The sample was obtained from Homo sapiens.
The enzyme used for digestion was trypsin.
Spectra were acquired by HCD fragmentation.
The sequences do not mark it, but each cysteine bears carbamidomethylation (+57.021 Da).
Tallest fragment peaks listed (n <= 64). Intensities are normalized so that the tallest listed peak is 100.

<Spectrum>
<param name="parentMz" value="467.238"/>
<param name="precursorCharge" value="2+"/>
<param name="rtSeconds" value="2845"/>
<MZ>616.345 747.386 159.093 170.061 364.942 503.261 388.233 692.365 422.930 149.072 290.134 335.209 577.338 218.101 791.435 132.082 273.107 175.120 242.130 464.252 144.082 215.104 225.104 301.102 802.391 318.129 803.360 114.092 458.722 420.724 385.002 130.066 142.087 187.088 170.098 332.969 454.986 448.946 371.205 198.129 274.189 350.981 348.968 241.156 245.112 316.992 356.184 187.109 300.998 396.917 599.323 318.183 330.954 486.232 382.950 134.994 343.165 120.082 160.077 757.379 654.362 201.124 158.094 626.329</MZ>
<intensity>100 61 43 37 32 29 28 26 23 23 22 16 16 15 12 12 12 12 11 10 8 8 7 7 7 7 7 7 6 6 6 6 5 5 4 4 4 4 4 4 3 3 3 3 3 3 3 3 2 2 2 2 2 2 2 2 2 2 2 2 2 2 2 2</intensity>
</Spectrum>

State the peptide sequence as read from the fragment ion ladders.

Neutral precursor mass: 932.461 Da, from m/z 467.238 at charge 2+.

The y-ion series, read from the C-terminus, with a start of 19.018 (water plus a proton):
y1 175.120: +156.102 = R
y2 274.189: +99.069 = V
y3 388.233: +114.044 = N
y4 503.261: +115.028 = D
y5 616.345: +113.084 = L/I
y6 747.386: +131.041 = M
Subtracting the last y ion from MH+: 186.08 = W

The peptide that matches is WMLDNVR, with a calculated mass of 932.454 Da. The mass differences alone cannot distinguish L from I.

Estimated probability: 99%
Fragment assignments: y1 = 175.12, y2 = 274.19, y3 = 388.23, y4 = 503.26, y5 = 616.35, y6 = 747.39, b2 = 318.13, y1-17 = 158.09, y3-17 = 371.21, y4-17 = 486.23, y5-17 = 599.32, a2 = 290.13, parent-17^2 = 458.72, internal LDN = 343.17, immonium W = 159.09